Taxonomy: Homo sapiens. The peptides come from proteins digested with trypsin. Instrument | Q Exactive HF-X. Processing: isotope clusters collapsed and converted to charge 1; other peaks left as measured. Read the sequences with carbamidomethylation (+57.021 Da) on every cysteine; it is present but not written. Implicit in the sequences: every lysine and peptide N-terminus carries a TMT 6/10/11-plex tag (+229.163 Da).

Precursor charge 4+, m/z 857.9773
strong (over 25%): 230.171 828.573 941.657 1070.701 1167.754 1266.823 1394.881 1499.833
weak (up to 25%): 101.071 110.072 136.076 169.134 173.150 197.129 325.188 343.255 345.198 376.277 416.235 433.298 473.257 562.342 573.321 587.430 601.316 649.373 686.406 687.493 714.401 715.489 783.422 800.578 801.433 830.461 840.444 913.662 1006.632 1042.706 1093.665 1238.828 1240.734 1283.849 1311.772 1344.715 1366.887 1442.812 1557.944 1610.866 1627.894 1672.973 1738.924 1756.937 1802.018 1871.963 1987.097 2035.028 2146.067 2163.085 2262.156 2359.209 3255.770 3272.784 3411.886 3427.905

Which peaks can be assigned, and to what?
101.071	immonium Q
136.076	immonium Y
169.134	int PV-28
197.129	int PV
230.171	cleaved tag
325.188	y4^2+
376.277	y1
433.298	y2
562.342	y3
587.430	b1
649.373	y4
687.493	a2
715.489	b2
800.578	a3
828.573	b3
913.662	a4
941.657	b4
1006.632	y5
1042.706	a5
1070.701	b5
1093.665	y6
1167.754	b6
1238.828	a7
1240.734	y7
1266.823	b7
1311.772	y8
1366.887	a8
1394.881	b8
1442.812	y9
1499.833	y10
1557.944	b9
1610.866	y11-17
1627.894	y11
1672.973	b10
1738.924	y12-18
1756.937	y12
1802.018	b11
1871.963	y13
1987.097	b13
2035.028	y14
2146.067	y15-17
2163.085	y15
2262.156	y16
2359.209	y17

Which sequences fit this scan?
KQLIEPVQYDEQGMAFSKSEGK
Assignment confidence: firm
Also possible: none

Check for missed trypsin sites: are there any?
The count is 2, after K1 and K18.

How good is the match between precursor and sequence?
The error is -0.9 ppm, given a calculated m/z of 857.9781.

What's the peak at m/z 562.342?
What appears at m/z 562.342 is y3, namely the last 3 residues (EGK), charge 1+.